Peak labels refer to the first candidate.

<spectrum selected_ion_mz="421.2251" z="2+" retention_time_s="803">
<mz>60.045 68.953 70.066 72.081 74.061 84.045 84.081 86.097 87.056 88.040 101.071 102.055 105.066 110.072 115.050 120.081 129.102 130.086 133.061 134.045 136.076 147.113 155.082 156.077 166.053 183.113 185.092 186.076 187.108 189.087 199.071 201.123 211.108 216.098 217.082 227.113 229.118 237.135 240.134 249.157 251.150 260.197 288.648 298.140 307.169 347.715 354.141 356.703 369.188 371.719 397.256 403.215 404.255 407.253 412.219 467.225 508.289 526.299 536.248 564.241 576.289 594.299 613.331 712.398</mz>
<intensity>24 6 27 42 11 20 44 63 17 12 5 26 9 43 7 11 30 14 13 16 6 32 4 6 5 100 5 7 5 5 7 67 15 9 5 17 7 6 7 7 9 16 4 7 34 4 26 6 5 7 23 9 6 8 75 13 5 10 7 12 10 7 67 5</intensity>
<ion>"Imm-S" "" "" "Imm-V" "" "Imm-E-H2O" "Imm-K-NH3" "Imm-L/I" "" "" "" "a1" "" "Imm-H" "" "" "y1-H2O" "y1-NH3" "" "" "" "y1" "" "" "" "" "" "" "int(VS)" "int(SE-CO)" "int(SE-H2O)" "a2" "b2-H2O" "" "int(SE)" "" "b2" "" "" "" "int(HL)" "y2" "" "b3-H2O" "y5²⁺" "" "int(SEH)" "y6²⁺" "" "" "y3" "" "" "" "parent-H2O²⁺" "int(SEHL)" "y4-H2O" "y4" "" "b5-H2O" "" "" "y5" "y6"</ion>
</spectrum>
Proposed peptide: EVSEHLK [0.99]
Error: +1.8 ppm; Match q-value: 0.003; Source protein: Fatty-acid and retinol-binding protein 1 (far-1, P34382); Precursor neutral mass: 840.436 Da; Peptide ends: one end was not made by the enzyme; Order taken from the database: none

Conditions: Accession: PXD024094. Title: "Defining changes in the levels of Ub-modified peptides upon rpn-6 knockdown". The sample was sourced from Caenorhabditis elegans. Worms lysed in urea, trypsin digested, diGly (K-ε-GG) antibody enrichment of Ub-peptides, C18 StageTip cleanup, label-free LC-MS/MS on Q Exactive Plus. The sample: material: whole worms; genotype: wild type; time: day 5 of adulthood; extract: diGly (K-ε-GG) peptide enrichment; treatment: vector RNAi (control). Proteolysis: trypsin. For these spectra the fragmentation method was HCD.